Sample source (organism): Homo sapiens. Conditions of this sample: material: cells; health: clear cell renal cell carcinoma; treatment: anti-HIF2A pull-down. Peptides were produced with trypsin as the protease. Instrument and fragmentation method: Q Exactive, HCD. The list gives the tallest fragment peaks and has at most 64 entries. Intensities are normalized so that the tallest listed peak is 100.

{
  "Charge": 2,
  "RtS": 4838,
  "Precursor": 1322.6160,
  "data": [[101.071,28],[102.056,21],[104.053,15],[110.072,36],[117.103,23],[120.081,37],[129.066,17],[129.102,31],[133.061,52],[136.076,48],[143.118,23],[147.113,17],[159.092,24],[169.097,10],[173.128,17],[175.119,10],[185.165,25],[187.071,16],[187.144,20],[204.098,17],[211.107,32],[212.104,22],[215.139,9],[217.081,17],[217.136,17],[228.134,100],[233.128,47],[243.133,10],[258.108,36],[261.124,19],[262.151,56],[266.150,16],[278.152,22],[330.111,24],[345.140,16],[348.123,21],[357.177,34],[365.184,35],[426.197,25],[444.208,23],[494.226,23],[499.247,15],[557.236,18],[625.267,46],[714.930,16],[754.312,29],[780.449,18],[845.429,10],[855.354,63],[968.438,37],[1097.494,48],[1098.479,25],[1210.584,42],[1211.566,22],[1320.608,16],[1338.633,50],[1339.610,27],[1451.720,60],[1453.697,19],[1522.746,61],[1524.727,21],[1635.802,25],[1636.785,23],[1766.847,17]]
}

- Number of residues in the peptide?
  23 residues long.

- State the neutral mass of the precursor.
  2643.217 Da. Working: subtract the proton mass 1.00728 from the m/z, then multiply by 2.

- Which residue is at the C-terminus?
  Lysine [K].

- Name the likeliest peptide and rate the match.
  VQESMSSEMLALQIELTEMESMK
P(correct): 99%
Other candidates: none

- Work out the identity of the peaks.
  101.071,imm Q
102.056,imm E
104.053,imm M
129.102,y1-H2O
147.113,y1
187.144,internal LT-CO
211.107,b2-NH3
215.139,internal LT
217.081,internal ES
228.134,b2
243.133,internal IE
258.108,internal QE
261.124,y2-NH3
278.152,y2
330.111,internal ESM-H2O
345.140,internal QES
348.123,internal ESM
357.177,b3
365.184,y3
426.197,b4-H2O
444.208,b4
494.226,y4
557.236,b5-H2O
625.267,y5
754.312,y6
855.354,y7
968.438,y8
1097.494,y9
1210.584,y10
1320.608,y11-H2O
1338.633,y11
1451.720,y12
1522.746,y13
1635.802,y14
1766.847,y15

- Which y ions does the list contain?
  y1, y2, y3, y4, y5, y6, y7, y8, y9, y10, y11, y12, y13, y14 and y15.

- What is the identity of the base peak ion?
  At m/z 228.134: b2, corresponding to the first 2 residues (VQ), charge 1+.